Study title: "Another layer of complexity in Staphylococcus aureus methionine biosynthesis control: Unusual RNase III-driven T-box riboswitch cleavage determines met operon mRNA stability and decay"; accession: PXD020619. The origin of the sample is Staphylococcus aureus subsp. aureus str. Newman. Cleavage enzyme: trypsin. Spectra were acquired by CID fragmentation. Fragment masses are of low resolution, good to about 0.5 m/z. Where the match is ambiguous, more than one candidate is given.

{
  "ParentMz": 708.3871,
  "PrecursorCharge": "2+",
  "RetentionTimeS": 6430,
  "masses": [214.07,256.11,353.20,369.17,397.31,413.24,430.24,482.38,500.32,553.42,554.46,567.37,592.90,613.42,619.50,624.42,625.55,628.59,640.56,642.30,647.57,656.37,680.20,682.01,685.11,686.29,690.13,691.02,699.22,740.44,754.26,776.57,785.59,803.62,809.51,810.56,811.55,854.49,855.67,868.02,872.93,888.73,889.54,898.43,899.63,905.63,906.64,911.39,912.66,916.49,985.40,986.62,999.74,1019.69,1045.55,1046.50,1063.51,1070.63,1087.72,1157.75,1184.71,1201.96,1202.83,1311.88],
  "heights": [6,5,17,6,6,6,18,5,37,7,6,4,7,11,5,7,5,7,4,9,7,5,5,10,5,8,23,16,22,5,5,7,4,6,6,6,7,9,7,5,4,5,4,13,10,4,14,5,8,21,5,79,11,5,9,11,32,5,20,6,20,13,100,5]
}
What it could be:
* NVDTPLYLFPTK[+8.0142] 99%
PTMs: a heavy SILAC label on K12
Theoretical neutral mass: 1414.7588 Da
Error: +0.6 ppm
From protein: Aldehyde dehydrogenase (NWMN_1858, A0A0H3KDU5)
Marked peaks: 1202.83 y10, 986.62 y8, 500.32 y4, 1063.51 b9, 699.22 precursor-H2O 2+, 916.49 b8, 1184.71 y10-H2O, 1087.72 y9, 430.24 b4, 353.20 y3, 898.43 b8-H2O, 613.42 y5, 1046.50 b9-NH3, 1045.55 b9-H2O, 776.57 y6, 413.24 b4-NH3, 214.07 b2, 1070.63 y9-NH3, 482.38 y4-H2O, 256.11 y2